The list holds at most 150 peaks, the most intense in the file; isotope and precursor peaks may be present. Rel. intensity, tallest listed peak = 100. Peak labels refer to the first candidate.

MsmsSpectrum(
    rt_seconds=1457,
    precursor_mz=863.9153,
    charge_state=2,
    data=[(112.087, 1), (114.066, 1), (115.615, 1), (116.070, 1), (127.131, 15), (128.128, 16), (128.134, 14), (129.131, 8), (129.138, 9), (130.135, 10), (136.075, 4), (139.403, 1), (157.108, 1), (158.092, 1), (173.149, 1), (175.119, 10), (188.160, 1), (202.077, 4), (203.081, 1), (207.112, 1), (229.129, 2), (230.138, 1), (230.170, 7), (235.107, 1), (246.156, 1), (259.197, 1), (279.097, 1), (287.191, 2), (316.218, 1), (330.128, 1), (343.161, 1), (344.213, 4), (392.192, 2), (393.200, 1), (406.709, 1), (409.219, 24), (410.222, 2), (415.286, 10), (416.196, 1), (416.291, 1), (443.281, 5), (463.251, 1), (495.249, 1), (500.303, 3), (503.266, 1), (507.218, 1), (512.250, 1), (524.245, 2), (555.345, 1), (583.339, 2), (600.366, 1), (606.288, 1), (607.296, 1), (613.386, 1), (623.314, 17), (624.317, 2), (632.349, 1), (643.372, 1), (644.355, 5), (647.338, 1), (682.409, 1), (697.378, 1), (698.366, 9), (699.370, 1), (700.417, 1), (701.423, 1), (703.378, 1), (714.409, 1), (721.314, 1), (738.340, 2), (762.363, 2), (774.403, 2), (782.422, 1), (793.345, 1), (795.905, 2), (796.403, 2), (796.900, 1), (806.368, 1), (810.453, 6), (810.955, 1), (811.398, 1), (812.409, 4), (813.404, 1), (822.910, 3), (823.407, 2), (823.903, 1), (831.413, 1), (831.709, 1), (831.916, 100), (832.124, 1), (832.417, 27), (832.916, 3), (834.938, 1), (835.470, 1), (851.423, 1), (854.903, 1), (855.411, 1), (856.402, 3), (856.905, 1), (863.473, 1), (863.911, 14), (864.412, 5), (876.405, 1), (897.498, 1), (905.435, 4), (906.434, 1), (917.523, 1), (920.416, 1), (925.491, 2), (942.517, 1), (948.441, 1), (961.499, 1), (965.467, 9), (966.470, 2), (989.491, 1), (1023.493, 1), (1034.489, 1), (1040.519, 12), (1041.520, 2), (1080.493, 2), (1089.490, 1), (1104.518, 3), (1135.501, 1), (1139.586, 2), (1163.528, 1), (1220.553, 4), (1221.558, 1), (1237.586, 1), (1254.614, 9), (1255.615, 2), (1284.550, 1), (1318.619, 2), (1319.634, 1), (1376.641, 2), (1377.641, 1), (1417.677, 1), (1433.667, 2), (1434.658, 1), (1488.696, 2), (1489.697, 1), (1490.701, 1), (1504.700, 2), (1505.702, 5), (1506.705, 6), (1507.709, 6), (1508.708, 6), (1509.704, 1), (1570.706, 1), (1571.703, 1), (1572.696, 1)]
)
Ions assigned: immonium R-NH3 = 112.087 | reporter = 127.131 | reporter = 128.128 | reporter = 128.134 | reporter = 129.131 | reporter = 129.138 | reporter = 130.135 | immonium Y = 136.075 | y(1)-H2O = 157.108 | y(1)-NH3 = 158.092 | y(1) = 175.119 | y(2)-NH3 = 229.129 | cleaved tag = 230.170 | y(2) = 246.156 | a(1) = 259.197 | b(1) = 287.191 | a(2) = 316.218 | internal-DVD = 330.128 | internal-DNI = 343.161 | b(2) = 344.213 | y(3)-NH3 = 392.192 | y(3) = 409.219 | y(3) iso1 = 410.222 | a(3) = 415.286 | a(3) iso1 = 416.291 | b(3) = 443.281 | b(4) = 500.303 | y(4)-NH3 = 507.218 | y(4) = 524.245 | b(5)-CH4SO = 583.339 | y(5)-NH3 = 606.288 | y(5) = 623.314 | y(5) iso1 = 624.317 | b(5) = 647.338 | b(6)-CH4SO = 698.366 | b(6)-CH4SO iso1 = 699.370 | y(6)-NH3 = 721.314 | y(6) = 738.340 | b(6) = 762.363 | b(7)-CH4SO = 812.409 | prec-CH4SO^2 = 831.916 | prec-CH4SO^2 iso1 = 832.417 | prec-CH4SO^2 iso2 = 832.916 | y(7) = 851.423 | prec-H2O^2 = 854.903 | prec-H2O^2 iso1 = 855.411 | prec^2 = 863.911 | prec^2 iso1 = 864.412 | b(7) = 876.405 | b(8)-CH4SO = 925.491 | y(8)-NH3 = 948.441 | a(8) = 961.499 | y(8) = 965.467 | y(8) iso1 = 966.470 | b(8) = 989.491 | b(9)-CH4SO = 1040.519 | b(9)-CH4SO iso1 = 1041.520 | y(9) = 1080.493 | b(9) = 1104.518 | b(10)-CH4SO = 1139.586 | y(10)-CH4SO = 1163.528 | y(11)-CH4SO = 1220.553 | y(11)-CH4SO iso1 = 1221.558 | b(11)-CH4SO = 1254.614 | b(11)-CH4SO iso1 = 1255.615 | y(11) = 1284.550 | b(11) = 1318.619 | y(13)-CH4SO = 1376.641 | y(13)-CH4SO iso1 = 1377.641 | b(12)-CH4SO = 1417.677
Suggested sequence: [TMT6plex]-GGVGM[Oxidation]DNIDVDYAR (almost certain)
Chemical formula: C69[13C]4H116N19[15N]O26S; Matched intensity: 79%; Bonds covered: 13 of 13; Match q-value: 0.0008; Neutral mass: 1725.816 Da

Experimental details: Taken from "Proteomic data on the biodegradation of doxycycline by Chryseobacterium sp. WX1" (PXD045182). Sample source (organism): Chryseobacterium sp. P567. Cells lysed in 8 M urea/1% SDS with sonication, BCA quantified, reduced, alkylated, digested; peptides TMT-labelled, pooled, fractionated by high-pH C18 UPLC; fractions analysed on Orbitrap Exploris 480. Protein cleavage by trypsin. Acquisition details: instrument Orbitrap Exploris 480, fragmentation HCD.